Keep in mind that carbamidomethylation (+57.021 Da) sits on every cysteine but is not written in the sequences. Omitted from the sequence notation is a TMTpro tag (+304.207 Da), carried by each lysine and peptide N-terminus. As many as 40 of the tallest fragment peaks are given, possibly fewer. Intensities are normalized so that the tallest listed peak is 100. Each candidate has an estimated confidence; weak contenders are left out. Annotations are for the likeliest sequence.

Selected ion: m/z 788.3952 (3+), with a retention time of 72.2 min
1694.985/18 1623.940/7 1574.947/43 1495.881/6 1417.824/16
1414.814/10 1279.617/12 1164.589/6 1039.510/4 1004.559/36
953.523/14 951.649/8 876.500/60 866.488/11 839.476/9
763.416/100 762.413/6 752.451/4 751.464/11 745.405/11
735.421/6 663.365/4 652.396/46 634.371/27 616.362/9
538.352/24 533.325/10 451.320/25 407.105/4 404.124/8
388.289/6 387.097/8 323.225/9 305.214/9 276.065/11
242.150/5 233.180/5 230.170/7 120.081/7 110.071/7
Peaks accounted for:
| m/z | ion |
|---|---|
| 242.15 | internal IQ |
| 276.07 | internal CD |
| 305.21 | tag ion |
| 404.12 | internal QCD |
| 407.11 | internal CDM |
| 451.32 | y_1 |
| 533.33 | b_2 |
| 538.35 | y_2 |
| 616.36 | b_3-H2O |
| 634.37 | b_3 |
| 652.40 | y_3 |
| 735.42 | a_4 |
| 745.41 | b_4-H2O |
| 751.46 | y_4 |
| 763.42 | b_4 |
| 866.49 | y_5 |
| 876.50 | b_5 |
| 953.52 | y_6 |
| 1004.56 | b_6 |
| 1164.59 | b_7 |
| 1279.62 | b_8 |
Potential peptides:
#1 DLTEIQCDMSDVNSK - 99%
PTMs: only the fixed ones | Explained intensity: 71% | Bond coverage: 13 of 14 | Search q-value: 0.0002 | From protein: Microtubule-actin cross-linking factor 1 (Macf1, D3ZHV2) | Protein positions: 2364-2378 | Precursor neutral mass: 2362.164 Da

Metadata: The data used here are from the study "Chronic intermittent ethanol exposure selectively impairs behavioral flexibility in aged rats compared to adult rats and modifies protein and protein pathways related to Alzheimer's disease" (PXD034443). Sample from Rattus norvegicus. Proteolysis was carried out with trypsin. Instrument of acquisition: Q Exactive HF.